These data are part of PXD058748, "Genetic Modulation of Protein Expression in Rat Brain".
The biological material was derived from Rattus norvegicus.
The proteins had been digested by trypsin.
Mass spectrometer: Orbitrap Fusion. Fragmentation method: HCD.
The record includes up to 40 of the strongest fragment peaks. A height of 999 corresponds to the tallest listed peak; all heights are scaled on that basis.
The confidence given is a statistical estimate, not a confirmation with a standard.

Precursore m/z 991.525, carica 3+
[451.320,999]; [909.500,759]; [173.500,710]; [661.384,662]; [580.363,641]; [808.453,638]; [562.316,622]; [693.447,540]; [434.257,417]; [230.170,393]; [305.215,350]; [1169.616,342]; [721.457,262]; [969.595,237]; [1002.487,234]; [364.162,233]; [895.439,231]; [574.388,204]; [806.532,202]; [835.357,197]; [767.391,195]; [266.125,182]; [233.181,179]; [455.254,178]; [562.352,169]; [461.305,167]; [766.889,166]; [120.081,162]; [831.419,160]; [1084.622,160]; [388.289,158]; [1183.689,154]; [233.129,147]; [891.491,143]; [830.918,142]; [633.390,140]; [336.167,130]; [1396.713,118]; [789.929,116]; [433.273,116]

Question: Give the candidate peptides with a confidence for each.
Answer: [TMTpro]-EQVFTPYPEHQEVDYLIEK[TMTpro], 0.99

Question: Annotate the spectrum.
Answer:
ion	m/z
Imm-F	120.08
int(HQ)	266.13
tag ion	305.22
int(PEH)	364.16
b1	434.26
y1	451.32
b2	562.32
y2-H2O	562.35
y2	580.36
a3	633.39
b3	661.38
y3	693.45
b10(2+)	766.89
b10(2+) isotope	767.39
y4	806.53
b4	808.45
b11(2+)	830.92
b11(2+) isotope	831.42
b5-H2O	891.49
b12(2+)	895.44
b5	909.50
y5	969.60
b14(2+)	1002.49
y6	1084.62
b7	1169.62
y7	1183.69

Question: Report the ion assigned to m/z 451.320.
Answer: m/z 451.320 corresponds to y1, i.e. the last residue (K), charge 1+.

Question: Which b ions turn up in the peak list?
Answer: b1, b2, b3, b4, b5, b7, b10, b11, b12 and b14.

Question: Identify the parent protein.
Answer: FAST kinase domain-containing protein 4 (Tbrg4, Q5M9G9), residues 58 to 76; number of other genes with the same peptide: 1.

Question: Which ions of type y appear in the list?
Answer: y1, y2, y3, y4, y5, y6 and y7.